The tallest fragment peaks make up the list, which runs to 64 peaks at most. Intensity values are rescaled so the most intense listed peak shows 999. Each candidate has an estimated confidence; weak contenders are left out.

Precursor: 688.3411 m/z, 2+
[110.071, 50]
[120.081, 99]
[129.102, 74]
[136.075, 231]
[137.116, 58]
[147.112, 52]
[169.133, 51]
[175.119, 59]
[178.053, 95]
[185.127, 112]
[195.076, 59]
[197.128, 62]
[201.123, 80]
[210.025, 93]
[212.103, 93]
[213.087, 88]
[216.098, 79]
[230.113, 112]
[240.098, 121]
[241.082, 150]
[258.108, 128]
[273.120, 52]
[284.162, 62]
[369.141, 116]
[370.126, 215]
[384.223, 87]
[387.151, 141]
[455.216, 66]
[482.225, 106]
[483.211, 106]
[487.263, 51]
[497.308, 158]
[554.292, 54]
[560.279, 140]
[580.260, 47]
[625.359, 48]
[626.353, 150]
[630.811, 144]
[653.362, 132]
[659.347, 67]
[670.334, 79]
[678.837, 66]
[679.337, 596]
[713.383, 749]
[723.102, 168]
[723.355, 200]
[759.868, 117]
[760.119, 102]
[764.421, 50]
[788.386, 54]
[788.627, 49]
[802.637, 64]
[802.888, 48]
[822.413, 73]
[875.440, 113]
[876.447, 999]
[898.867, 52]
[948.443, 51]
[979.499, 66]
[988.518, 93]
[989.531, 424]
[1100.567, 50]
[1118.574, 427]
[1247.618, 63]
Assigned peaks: 185.13 y1, 384.22 y3, 497.31 y4, 626.35 y5, 713.38 y6, 876.45 y7, 989.53 y8, 1118.57 y9, 1247.62 y10, 258.11 b2, 387.15 b3, 1100.57 y9-H2O, 240.10 b2-H2O, 241.08 b2-NH3, 369.14 b3-H2O, 370.13 b3-NH3, 482.23 b4-H2O, 483.21 b4-NH3, 230.11 a2, 679.34 precursor-H2O^2+, 136.08 immonium Y
Leading candidate: QEELYSELQAR[Label:13C(6)15N(4)]
Certainty: confident, 99%
Modifications: a heavy SILAC label on R11
Mass error: +1.6 ppm
Explained intensity: 61%
Cleavages seen: 9 of 10
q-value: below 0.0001
Protein: Plectin (PLEC, Q15149)
Position in protein: 3358-3368
Neutral mass: 1374.668 Da
Residues whose order the peaks leave open: Q9-A10

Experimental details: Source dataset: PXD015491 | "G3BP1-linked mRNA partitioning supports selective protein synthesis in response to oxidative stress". Organism of origin: Homo sapiens. The study asks how the stress granule nucleator G3BP1 partitions mRNAs and proteins under arsenite-induced oxidative stress in prostate cancer PC-3 cells. For proteomics, APEX proximity labelling compared heavy SILAC cells expressing APEX-G3BP1 with light SILAC cells expressing empty APEX vector, with or without arsenite. Biotinylated proteins were pulled down with streptavidin and the light and heavy samples were mixed per run. Proteins were subjected to digestion with trypsin. Spectra from Orbitrap Fusion Lumos, fragmentation method HCD.